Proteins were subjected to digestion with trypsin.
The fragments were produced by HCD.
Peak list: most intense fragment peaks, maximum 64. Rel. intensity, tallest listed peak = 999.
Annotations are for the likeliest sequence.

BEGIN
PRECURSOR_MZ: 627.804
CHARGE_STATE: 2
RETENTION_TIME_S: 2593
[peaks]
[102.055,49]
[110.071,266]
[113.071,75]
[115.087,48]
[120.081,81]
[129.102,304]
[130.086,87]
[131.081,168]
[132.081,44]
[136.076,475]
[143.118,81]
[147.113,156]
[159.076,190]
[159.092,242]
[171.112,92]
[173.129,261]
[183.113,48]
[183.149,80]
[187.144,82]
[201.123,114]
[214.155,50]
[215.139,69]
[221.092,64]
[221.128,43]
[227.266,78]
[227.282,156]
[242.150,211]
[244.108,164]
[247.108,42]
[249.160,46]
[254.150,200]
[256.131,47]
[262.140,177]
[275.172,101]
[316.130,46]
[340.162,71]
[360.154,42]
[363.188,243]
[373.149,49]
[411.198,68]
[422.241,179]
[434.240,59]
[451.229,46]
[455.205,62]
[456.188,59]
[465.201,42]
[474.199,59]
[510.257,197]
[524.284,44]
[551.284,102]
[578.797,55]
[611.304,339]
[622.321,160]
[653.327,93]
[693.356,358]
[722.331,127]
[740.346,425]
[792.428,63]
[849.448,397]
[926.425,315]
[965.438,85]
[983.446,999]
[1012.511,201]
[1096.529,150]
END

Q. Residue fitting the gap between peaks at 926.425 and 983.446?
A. The spacing comes out at 57.021. That corresponds to glycine (G), residue mass 57.021.

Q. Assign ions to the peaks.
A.
y(1) +K	147.11
y(2) +D	262.14
y(3) +T	363.19
y(4) +F	510.26
y(5) +T	611.30
y(6) +E	740.35
y(7) +W	926.43
y(8) +G	983.45
y(9) +L	1096.53
b(2) +AS	159.08
y(1)-18	129.10
y(1)-17	130.09
y(6)-18	722.33
y(7)-17(2+)	455.21
y(8)-18	965.44
b(3)-18	254.15
a(2)	131.08
int(LG-28)	143.12
int(LG)	171.11
int(SL-28)	173.13
int(SL-18)	183.11
int(SL)	201.12
int(GW)	244.11
int(WE)	316.13
int(GWE)	373.15
int(TFTD)	465.20
int(GWET)	474.20
imm E	102.06
imm F	120.08
imm W	159.09

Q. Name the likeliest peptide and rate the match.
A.
* ASLGWETFTDK, probability 99%

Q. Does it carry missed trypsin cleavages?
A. It has none.

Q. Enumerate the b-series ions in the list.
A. b2.

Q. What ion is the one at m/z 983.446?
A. Peak at m/z 983.446, assigned y(8): the last 8 residues (GWETFTDK), charge 1+.

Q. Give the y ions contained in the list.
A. y1, y2, y3, y4, y5, y6, y7, y8 and y9.